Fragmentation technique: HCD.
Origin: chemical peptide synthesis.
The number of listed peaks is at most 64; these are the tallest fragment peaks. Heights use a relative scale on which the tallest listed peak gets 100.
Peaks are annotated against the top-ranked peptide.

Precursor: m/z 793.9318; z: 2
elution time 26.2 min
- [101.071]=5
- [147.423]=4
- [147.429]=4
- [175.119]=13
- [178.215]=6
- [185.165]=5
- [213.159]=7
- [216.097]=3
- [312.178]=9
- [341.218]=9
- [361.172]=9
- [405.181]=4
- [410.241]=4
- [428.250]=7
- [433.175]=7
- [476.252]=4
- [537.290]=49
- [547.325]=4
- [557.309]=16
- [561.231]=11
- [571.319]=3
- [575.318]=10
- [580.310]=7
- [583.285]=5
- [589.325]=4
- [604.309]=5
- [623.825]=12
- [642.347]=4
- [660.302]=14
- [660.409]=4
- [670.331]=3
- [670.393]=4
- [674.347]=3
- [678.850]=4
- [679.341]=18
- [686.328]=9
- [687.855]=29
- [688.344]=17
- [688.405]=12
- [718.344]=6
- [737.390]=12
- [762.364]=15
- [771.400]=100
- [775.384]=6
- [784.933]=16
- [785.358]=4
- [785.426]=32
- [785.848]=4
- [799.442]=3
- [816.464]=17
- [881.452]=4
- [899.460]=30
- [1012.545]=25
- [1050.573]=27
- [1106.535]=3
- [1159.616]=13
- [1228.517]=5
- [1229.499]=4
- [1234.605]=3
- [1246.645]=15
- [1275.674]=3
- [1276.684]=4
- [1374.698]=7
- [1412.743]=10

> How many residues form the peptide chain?
13 residues in total.

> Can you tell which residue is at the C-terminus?
Residue: arginine (R).

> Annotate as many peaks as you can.
771.400: y(6), 537.290: y(4), 785.426: precursor-17(2+), 899.460: y(7), 687.855: y(11)(2+), 1050.573: b(9), 1012.545: y(8), 679.341: y(11)-17(2+), 816.464: b(7), 784.933: precursor-18(2+), 557.309: b(5)-18, 1246.645: y(10), 175.119: y(1), 1159.616: y(9), 623.825: y(10)(2+), 737.390: y(12)(2+), 688.405: b(6), 575.318: b(5), 1412.743: b(12), 341.218: b(3), 312.178: y(2), 428.250: b(4), 580.310: y(9)(2+), 1374.698: y(11), 213.159: b(2), 101.071: Imm-Q, 185.165: a(2), 670.393: b(6)-18, 678.850: y(11)-18(2+), 410.241: b(4)-18, 660.409: a(6), 476.252: QSFL internal, 547.325: a(5), 1276.684: b(11) isotope, 1275.674: b(11), 674.347: y(5), 799.442: b(7)-17, 216.097: QS internal

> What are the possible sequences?
IVQSFLQPHPQHR
Match probability: 99%

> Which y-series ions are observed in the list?
y1, y2, y4, y5, y6, y7, y8, y9, y10, y11 and y12.

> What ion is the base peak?
The m/z 771.400 peak is y(6), meaning the last 6 residues (PHPQHR), charge 1+.